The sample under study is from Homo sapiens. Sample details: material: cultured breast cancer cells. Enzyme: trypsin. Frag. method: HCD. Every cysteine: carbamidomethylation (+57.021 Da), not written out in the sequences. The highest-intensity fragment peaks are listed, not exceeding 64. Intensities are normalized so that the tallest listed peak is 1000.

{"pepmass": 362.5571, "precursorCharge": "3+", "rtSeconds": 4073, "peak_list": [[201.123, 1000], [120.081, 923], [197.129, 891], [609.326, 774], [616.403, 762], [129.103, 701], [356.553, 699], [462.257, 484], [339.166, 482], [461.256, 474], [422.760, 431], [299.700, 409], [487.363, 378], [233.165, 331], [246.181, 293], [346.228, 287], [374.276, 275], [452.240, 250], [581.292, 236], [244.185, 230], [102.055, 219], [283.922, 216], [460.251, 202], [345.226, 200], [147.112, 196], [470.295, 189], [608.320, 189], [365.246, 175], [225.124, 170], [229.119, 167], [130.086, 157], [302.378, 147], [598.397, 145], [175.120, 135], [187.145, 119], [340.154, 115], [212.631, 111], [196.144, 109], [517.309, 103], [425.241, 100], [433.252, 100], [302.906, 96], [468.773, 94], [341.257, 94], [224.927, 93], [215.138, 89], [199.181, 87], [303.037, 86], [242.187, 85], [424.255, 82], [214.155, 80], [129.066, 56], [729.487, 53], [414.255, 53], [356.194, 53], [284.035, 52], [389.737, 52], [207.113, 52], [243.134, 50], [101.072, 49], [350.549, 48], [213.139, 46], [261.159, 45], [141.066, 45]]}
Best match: QLDIELKVK 99%
Elemental formula: C49H88N12O15
Theoretical neutral mass: 1084.6492 Da
Precursor mass error: +0.2 ppm
Intensity explained: 43%
Source protein: Serine/threonine-protein kinase N2 (PKN2, Q16513)
Taxon: Homo sapiens
Order taken from the database: Q1-L2
What each peak is:
101.07	a1
102.06	E immonium
129.10	y1-H2O
130.09	y1-NH3
147.11	y1
214.16	a2
225.12	b2-NH3
244.19	y4 2+
246.18	y2
299.70	y5-H2O 2+
339.17	b3-H2O
340.15	b3-NH3
341.26	internal LKV
356.55	prec-H2O 3+
365.25	y6 2+
374.28	y3
422.76	y7 2+
470.30	y8-H2O 2+
487.36	y4
581.29	b5-H2O
598.40	y5-H2O
616.40	y5
729.49	y6